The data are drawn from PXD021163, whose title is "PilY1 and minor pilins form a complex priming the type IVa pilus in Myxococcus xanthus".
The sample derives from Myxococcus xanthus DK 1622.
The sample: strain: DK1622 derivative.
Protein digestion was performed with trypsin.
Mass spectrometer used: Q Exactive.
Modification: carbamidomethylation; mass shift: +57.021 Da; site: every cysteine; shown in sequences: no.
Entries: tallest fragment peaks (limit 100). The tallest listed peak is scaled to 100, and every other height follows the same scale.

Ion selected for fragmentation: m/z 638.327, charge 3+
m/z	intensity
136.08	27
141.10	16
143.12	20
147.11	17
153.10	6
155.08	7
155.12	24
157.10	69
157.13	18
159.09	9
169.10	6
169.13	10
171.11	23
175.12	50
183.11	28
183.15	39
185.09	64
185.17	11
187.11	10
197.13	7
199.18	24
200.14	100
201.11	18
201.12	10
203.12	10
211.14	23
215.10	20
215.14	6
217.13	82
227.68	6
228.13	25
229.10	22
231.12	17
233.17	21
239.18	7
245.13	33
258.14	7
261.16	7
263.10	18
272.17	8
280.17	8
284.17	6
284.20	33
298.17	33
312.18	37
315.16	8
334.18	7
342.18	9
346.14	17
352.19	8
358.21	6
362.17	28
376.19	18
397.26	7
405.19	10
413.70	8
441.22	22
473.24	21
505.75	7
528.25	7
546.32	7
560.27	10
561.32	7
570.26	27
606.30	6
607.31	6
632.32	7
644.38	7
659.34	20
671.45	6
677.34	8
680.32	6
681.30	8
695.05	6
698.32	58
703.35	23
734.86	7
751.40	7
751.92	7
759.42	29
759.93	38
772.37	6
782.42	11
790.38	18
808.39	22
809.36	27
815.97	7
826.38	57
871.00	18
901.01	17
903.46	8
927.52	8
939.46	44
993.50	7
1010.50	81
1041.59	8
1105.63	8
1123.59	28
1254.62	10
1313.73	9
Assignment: SPLFDVMIALQQEEHR
Estimated probability: 99%
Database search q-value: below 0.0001; Protein match: Non-ribosomal peptide synthetase (MXAN_1291, Q1DCS5); Position in protein: 952-967; Neutral mass: 1911.959 Da
Peak annotations: 157.10 a(2), 175.12 y(1), 185.09 b(2), 280.17 b(3)-H2O, 298.17 b(3), 312.18 y(2), 346.14 DVM internal, 358.21 PLF internal, 362.17 FDV internal, 376.19 LFD internal, 405.19 y(6)-NH3(2+), 413.70 y(6)(2+), 441.22 y(3), 473.24 PLFD internal, 505.75 y(8)(2+), 560.27 b(5), 570.26 y(4), 632.32 parent-H2O(3+), 659.34 b(6), 680.32 y(5)-H2O, 681.30 y(5)-NH3, 698.32 y(5), 703.35 PLFDVM internal, 734.86 y(12)(2+), 772.37 b(7)-H2O, 790.38 b(7), 808.39 y(13)(2+), 809.36 y(6)-NH3, 826.38 y(6), 903.46 b(8), 939.46 y(7), 1010.50 y(8), 1123.59 y(9), 1254.62 y(10)